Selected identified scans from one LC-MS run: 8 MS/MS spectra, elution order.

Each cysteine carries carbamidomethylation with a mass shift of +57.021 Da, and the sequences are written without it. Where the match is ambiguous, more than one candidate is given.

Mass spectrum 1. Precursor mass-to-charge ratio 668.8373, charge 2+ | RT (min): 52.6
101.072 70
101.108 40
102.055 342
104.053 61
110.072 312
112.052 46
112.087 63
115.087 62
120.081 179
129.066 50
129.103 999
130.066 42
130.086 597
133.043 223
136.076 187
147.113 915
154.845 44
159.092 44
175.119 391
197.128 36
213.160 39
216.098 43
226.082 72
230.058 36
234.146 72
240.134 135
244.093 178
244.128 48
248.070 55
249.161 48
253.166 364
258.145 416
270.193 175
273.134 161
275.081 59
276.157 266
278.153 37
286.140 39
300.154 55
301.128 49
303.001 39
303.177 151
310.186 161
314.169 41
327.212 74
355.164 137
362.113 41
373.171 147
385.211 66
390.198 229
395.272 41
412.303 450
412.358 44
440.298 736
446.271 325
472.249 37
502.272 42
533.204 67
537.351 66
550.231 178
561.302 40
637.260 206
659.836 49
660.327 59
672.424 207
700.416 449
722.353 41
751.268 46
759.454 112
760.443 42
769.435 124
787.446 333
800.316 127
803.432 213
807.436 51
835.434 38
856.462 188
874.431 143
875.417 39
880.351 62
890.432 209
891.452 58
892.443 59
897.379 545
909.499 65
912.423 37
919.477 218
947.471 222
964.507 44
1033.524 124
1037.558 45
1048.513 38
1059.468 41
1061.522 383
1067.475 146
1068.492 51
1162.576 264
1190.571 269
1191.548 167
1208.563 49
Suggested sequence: LRGLPYSCNEK (prob. 0.99)
Calculated mass: 1335.6605 Da
Peak identities: {"y1-H2O": 129.103, "y1": 147.113, "b4": 440.298, "y1-NH3": 130.086, "y7": 897.379, "a4": 412.303, "b6": 700.416, "y2-H2O": 258.145, "b9": 1061.522, "b2-NH3": 253.166, "imm(E)": 102.055, "b7": 787.446, "b10": 1190.571, "y2": 276.157, "y3": 390.198, "imm(C(cam))": 133.043, "b8": 947.471, "a8": 919.477, "a6": 672.424, "y5": 637.260, "imm(Y)": 136.076, "int(NE)": 244.093, "y4": 550.231, "b2": 270.193, "b3-NH3": 310.186, "y3-NH3": 373.171, "y9": 1067.475, "y6": 800.316, "a9": 1033.524, "b7-H2O": 769.435, "a7": 759.454, "b3": 327.212, "int(NE-H2O)": 226.082, "y4-NH3": 533.204, "b5": 537.351, "imm(R-NH3)": 112.087, "y7-NH3": 880.351, "int(CN)": 275.081, "precursor-NH3++": 660.327, "int(SC)": 248.070, "precursor-H2O++": 659.836, "int(PYSCNE)": 751.268, "int(NE-CO)": 216.098, "int(SCN)": 362.113, "imm(K)": 101.108, "int(SC-H2O)": 230.058}

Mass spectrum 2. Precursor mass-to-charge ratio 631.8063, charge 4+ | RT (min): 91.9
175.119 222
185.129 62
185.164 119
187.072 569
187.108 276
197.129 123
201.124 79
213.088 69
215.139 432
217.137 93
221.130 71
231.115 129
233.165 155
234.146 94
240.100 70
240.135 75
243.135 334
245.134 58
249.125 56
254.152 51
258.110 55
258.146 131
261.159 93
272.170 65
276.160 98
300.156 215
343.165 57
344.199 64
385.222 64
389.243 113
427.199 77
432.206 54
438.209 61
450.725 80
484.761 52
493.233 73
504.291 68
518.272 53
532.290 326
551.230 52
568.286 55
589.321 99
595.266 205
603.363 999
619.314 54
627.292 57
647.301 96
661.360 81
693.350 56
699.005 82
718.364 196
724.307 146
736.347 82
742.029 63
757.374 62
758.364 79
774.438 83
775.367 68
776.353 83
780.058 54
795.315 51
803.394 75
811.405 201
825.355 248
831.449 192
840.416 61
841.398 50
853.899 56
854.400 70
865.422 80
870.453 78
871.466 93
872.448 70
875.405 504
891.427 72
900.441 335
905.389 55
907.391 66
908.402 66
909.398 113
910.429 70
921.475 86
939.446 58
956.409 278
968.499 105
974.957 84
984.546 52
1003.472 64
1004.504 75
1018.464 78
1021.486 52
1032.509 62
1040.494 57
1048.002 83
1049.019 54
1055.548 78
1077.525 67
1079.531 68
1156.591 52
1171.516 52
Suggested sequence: GELESSDQVREHTSHLEAELEK selected as M+1 (prob. 0.90)
Calculated mass: 2522.1885 Da
Peak identities: {"b2": 187.072, "b3": 300.156, "y6": 718.364, "y7": 831.449, "y2-H2O": 258.146, "y3": 389.243, "y8": 968.499, "y5": 589.321, "y2": 276.160, "y18++": 1048.002, "y18+++": 699.005, "y9": 1055.548, "y17++": 1004.504, "b18++": 1003.472, "int(VRE)": 385.222, "y19+++": 742.029, "int(DQV)": 343.165, "precursor-NH3++++": 627.292, "y4": 518.272, "y10": 1156.591, "y8++": 484.761}

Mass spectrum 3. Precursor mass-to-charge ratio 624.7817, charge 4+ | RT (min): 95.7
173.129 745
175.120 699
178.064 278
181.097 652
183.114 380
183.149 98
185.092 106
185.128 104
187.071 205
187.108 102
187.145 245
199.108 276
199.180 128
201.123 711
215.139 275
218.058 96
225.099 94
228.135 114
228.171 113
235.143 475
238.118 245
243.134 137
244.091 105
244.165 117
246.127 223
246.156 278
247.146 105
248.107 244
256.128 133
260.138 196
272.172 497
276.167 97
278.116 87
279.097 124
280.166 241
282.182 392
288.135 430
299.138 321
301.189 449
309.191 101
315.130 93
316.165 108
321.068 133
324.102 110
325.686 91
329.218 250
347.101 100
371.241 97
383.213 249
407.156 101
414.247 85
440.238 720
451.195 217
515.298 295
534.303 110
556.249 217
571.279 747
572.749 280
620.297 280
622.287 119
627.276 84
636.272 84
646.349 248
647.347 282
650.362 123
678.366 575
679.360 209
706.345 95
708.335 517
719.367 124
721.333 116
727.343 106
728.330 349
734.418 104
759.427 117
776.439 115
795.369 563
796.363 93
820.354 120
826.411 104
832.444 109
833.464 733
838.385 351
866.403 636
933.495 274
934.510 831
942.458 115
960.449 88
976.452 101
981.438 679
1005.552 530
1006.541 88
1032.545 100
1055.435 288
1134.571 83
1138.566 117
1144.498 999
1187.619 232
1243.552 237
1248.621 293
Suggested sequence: KVTWYCCGPTVYDASHMGHAR (prob. 0.99)
Calculated mass: 2495.0933 Da
Peak identities: {"y10": 1144.498, "y5": 571.279, "y4": 440.238, "y1": 175.120, "y9": 981.438, "y8": 866.403, "b5": 678.366, "y7": 795.369, "y6": 708.335, "b6": 838.385, "b4": 515.298, "b8": 1055.435, "y10++": 572.749, "y2": 246.156, "b3": 329.218, "y3": 383.213, "int(GPT-H2O)": 238.118, "y11": 1243.552, "int(TWY)": 451.195, "int(GPT)": 256.128, "a5": 650.362, "y11++": 622.287, "y13++": 721.333, "b2": 228.171, "b10++": 627.276}

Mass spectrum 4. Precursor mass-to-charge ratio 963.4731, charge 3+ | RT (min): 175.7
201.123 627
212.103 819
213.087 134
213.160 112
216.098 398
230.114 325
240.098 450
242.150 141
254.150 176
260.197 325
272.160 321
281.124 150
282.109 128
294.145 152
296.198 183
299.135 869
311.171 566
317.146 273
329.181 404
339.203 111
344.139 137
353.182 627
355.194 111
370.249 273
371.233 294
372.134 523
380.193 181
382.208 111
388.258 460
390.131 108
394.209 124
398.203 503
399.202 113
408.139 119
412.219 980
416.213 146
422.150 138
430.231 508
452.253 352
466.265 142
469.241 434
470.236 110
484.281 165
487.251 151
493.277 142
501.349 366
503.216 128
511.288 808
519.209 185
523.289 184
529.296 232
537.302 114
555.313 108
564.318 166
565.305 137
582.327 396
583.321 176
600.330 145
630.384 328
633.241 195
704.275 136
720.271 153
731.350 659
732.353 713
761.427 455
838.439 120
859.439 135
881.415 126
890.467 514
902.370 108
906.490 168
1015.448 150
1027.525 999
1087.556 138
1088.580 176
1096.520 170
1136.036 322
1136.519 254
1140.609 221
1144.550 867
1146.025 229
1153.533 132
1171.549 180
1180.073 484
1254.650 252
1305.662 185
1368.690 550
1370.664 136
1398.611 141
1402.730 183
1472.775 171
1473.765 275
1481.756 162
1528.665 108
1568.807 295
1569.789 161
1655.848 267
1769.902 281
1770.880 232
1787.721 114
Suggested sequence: LSQTVAPNCFNSSINNIHEMEIQLK selected as M+1 (prob. 0.85); else something else (prob. 0.15)
Calculated mass: 2886.4004 Da
Peak identities: {"y8": 1027.525, "b4-H2O": 412.219, "int(SQT-H2O)": 299.135, "y19++": 1144.550, "int(PN)": 212.103, "b5-H2O": 511.288, "b2": 201.123, "b3-H2O": 311.171, "y11": 1368.690, "int(PNC)": 372.134, "y7": 890.467, "b4": 430.231, "y20++": 1180.073, "y3": 388.258, "y6": 761.427, "b3": 329.181, "int(SQ)": 216.098, "b6-H2O": 582.327, "y4": 501.349, "y5": 630.384, "y2": 260.197, "int(QT)": 230.114, "y19-NH3++": 1136.036, "int(TVA)": 272.160, "y13": 1568.807, "y3-NH3": 371.233, "y15": 1769.902, "int(SQT)": 317.146, "y14": 1655.848, "y10": 1254.650, "b5": 529.296, "y9": 1140.609, "int(PNCFN)": 633.241, "int(IHE)": 380.193, "y20-NH3++": 1171.549, "int(TVA-H2O)": 254.150, "y12": 1481.756, "int(SQTV)": 416.213, "b6": 600.330, "int(IQ)": 242.150, "int(NCF)": 422.150, "int(EMEI)": 503.216, "int(VAPN)": 382.208, "int(EME)": 390.131}

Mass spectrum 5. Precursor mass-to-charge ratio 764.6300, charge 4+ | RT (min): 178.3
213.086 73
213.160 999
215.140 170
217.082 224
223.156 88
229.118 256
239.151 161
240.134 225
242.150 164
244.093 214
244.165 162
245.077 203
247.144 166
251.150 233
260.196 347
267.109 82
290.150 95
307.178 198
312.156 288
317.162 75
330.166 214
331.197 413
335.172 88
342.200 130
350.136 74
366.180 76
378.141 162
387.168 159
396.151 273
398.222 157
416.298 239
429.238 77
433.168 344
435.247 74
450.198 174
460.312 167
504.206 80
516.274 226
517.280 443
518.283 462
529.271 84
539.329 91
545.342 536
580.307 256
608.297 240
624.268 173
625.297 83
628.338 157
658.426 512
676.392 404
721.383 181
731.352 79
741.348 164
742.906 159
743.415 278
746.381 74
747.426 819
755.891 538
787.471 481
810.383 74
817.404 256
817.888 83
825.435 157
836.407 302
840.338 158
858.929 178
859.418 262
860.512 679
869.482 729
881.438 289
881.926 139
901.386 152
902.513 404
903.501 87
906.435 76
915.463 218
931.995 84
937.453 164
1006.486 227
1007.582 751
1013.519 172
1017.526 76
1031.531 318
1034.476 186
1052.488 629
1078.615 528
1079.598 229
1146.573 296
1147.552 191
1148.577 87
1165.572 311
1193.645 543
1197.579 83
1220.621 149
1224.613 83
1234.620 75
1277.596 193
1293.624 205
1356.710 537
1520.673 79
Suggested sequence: LVEEHLDSEIQKLDQMDEDELERLK selected as M+1 (prob. 0.90)
Calculated mass: 3053.4863 Da
Peak identities: {"b2": 213.160, "b9": 1052.488, "y4": 545.342, "y5": 658.426, "y6": 787.471, "y2": 260.196, "y8": 1031.531, "b10": 1165.572, "b7": 836.407, "y9": 1146.573, "y14++": 881.438, "int(SEI-H2O)": 312.156, "int(EEH)": 396.151, "a5": 580.307, "y13++": 817.404, "b5": 608.297, "y3": 416.298, "y8++": 516.274, "int(SEI)": 330.166, "b11": 1293.624, "y10": 1277.596, "b10-H2O": 1147.552, "b9-H2O": 1034.476, "b6": 721.383, "y8-H2O": 1013.519, "int(EEH-H2O)": 378.141, "b14++": 825.435, "b3": 342.200, "y12": 1520.673, "int(HLD)": 366.180}

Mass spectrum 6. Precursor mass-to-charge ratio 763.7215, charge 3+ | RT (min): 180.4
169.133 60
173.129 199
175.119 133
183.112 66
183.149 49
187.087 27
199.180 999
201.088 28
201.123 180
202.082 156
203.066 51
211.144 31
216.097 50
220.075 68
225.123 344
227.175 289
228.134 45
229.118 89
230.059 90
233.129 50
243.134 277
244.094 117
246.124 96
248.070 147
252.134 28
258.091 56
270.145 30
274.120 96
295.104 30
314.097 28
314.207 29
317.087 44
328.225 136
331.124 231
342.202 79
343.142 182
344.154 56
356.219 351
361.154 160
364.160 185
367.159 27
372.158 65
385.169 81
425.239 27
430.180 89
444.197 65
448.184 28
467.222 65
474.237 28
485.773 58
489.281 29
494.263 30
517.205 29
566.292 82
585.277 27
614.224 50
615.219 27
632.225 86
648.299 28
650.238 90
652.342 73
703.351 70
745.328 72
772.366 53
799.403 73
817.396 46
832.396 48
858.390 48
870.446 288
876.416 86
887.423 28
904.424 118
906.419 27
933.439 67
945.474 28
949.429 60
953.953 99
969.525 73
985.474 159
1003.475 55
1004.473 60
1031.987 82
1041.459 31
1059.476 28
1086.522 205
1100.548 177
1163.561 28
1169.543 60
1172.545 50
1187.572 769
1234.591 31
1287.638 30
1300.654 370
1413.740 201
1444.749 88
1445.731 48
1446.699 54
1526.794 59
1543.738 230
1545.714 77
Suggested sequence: ILDSSCSLLITTDAFYRGEK (prob. 0.99)
Calculated mass: 2288.1358 Da
Peak identities: {"a2": 199.180, "y10": 1187.572, "y11": 1300.654, "b2": 227.175, "y7": 870.446, "y9": 1086.522, "y12": 1413.740, "int(CSL-H2O)": 343.142, "int(CSL)": 361.154, "y8": 985.474, "int(LIT)": 328.225, "b8": 876.416, "y18++": 1031.987, "b3": 342.202, "y5": 652.342, "y6": 799.403, "b7-H2O": 745.328, "a3": 314.207, "y4": 489.281, "int(SCSL)": 448.184, "int(CSLL)": 474.237, "y10-H2O++": 585.277}

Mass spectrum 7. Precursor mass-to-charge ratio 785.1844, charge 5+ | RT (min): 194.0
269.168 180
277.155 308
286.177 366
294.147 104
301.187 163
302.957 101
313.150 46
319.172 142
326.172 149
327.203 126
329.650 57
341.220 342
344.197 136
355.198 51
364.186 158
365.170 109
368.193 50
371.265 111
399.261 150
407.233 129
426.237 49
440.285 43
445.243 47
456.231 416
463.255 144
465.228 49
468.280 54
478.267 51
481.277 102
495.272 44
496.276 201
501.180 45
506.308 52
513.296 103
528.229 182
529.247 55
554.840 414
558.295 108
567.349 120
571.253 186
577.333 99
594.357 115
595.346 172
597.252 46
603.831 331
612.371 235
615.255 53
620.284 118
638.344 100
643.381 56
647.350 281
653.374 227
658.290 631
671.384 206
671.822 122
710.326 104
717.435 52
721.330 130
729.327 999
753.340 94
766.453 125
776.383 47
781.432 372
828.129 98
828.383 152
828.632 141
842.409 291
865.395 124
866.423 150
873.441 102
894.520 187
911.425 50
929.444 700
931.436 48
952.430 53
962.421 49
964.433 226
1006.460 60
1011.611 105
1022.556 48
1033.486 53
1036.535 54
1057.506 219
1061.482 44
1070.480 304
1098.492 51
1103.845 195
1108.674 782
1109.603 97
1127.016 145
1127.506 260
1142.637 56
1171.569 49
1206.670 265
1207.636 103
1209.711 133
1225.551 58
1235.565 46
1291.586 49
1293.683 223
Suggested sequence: ATLLNVPDLSDSIHSANASERDDISEIQSLASDHSGR selected as M+1 (prob. 0.90)
Calculated mass: 3919.8784 Da
Peak identities: {"y7": 729.327, "y9": 929.444, "y6": 658.290, "y4": 456.231, "b3": 286.177, "int(LLN)": 341.220, "y8": 842.409, "b6": 612.371, "y10": 1057.506, "b5-NH3": 496.276, "y31+++": 1103.845, "y5": 571.253, "int(PDLSD)": 528.229, "b6-NH3": 595.346, "b17-NH3++": 866.423, "b4": 399.261, "int(PDL)": 326.172, "y3": 319.172, "int(LNV)": 327.203, "y16++": 865.395, "b6-H2O": 594.357, "a4": 371.265, "y7++": 365.170, "b5": 513.296, "y6++": 329.650, "y10++": 529.247, "y9-H2O": 911.425, "y9++": 465.228, "y24++": 1291.586, "int(LLNV)": 440.285}

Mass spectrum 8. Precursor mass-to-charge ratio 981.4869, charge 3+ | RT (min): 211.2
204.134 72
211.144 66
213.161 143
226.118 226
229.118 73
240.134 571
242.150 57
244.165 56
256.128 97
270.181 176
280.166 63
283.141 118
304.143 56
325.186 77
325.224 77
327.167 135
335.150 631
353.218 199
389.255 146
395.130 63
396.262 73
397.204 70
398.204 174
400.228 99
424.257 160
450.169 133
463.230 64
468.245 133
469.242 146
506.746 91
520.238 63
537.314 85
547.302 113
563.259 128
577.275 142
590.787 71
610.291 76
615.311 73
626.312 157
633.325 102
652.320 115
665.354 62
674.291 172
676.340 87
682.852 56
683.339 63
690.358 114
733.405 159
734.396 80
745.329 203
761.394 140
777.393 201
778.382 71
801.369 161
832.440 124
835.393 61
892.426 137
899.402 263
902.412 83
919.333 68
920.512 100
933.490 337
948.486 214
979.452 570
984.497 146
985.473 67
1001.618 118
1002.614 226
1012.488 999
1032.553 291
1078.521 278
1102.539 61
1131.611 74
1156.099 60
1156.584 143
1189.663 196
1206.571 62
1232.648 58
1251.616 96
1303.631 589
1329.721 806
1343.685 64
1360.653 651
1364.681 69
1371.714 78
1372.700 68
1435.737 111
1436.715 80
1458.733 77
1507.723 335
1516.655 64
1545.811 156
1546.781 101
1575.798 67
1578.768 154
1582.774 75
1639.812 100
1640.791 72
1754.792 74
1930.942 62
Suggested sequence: RM[Oxidation]PGTDAPGIPAALAFGPQVSDTLLDCR (prob. 0.99)
Calculated mass: 2941.4426 Da
Peak identities: {"b10": 1012.488, "y12": 1360.653, "y2": 335.150, "y11": 1303.631, "int(PAA)": 240.134, "y8": 979.452, "y13": 1507.723, "y9": 1078.521, "b9": 899.402, "int(PQ)": 226.118, "b10-CH4SO": 948.486, "b7": 745.329, "y6": 777.393, "int(IPAA)": 353.218, "b6": 674.291, "int(PAALA)": 424.257, "b13++": 626.312, "y14": 1578.768, "a10": 984.497, "y7": 892.426, "y3": 450.169, "y4": 563.259, "int(GPQ)": 283.141, "y11++": 652.320, "b15": 1435.737, "b17": 1639.812, "int(PGT)": 256.128, "b13": 1251.616, "b10++": 506.746, "y5": 676.340, "int(PQV)": 325.186, "b6-CH4SO": 610.291, "int(LD)": 229.118, "b12++": 590.787, "b8-CH4SO": 778.382, "b14": 1364.681, "int(IP)": 211.144, "y10": 1206.571, "y18": 1930.942, "b2": 304.143, "b14++": 682.852}

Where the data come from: Species of origin: Homo sapiens. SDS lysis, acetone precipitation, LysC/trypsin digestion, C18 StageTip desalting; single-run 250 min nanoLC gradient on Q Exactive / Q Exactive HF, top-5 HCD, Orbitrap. Sample details: material: cell line; strain: OVSAHO. The protease used was trypsin. Note that fragmentation was by HCD.